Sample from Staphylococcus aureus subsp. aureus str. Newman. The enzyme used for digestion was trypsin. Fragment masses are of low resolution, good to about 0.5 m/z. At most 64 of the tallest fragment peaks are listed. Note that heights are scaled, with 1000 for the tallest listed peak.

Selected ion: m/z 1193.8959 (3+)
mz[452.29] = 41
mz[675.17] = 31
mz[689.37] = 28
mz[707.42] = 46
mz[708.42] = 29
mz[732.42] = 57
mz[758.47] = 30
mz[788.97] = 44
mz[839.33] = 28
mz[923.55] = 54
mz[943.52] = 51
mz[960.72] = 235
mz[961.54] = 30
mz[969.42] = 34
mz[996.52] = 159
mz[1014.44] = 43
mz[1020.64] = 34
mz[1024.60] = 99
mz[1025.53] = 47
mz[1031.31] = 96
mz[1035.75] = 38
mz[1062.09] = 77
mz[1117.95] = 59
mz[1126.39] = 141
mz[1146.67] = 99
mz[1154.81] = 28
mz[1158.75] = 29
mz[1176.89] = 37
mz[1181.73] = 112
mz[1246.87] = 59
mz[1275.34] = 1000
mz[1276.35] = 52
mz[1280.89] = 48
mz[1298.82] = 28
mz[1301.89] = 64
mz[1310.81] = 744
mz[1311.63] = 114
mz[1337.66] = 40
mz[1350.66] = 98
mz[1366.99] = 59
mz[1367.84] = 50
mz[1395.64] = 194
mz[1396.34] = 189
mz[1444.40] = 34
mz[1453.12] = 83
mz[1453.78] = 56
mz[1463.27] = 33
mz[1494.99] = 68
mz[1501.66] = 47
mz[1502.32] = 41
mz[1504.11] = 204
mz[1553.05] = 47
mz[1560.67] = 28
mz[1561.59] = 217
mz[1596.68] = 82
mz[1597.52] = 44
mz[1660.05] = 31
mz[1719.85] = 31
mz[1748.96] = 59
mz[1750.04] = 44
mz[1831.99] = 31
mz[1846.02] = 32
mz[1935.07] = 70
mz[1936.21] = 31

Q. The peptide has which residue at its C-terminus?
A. R, arginine.

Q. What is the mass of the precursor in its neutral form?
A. With 1.00728 as the proton mass, (m/z − 1.00728) × 3 = 3578.666 Da.

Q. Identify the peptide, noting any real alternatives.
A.
* AAMNADTDGLAGLQQMAGDATLLYYTTDEAK[+8.0142]EGR[+10.0083] [99%]

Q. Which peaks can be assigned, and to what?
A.
m/z 689.37: y6-H2O
m/z 707.42: y6
m/z 732.42: y12++
m/z 788.97: y13++
m/z 923.55: y8
m/z 996.52: y18++
m/z 1014.44: b11-NH3
m/z 1024.60: y9
m/z 1025.53: y9 13C
m/z 1062.09: y19++
m/z 1126.39: y20++
m/z 1146.67: y32+++
m/z 1246.87: y22++
m/z 1275.34: y23++
m/z 1310.81: y24++
m/z 1350.66: y11
m/z 1395.64: y26++
m/z 1444.40: y27-H2O++
m/z 1453.12: y27++
m/z 1501.66: b29++
m/z 1504.11: y28++
m/z 1561.59: y29++
m/z 1596.68: y30++ or b31-H2O++
m/z 1748.96: y15
m/z 1750.04: y15 13C
m/z 1831.99: b19
m/z 1846.02: y16-H2O

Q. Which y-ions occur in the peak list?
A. y6, y8, y9, y11, y12, y13, y15, y18, y19, y20, y22, y23, y24, y26, y27, y28, y29 and y32.

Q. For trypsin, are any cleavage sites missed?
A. No.

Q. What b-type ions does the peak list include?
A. b19 and b29.

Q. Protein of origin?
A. 1,4-dihydroxy-2-naphthoyl-CoA synthase (menB, Q99V48), residues 222 to 255.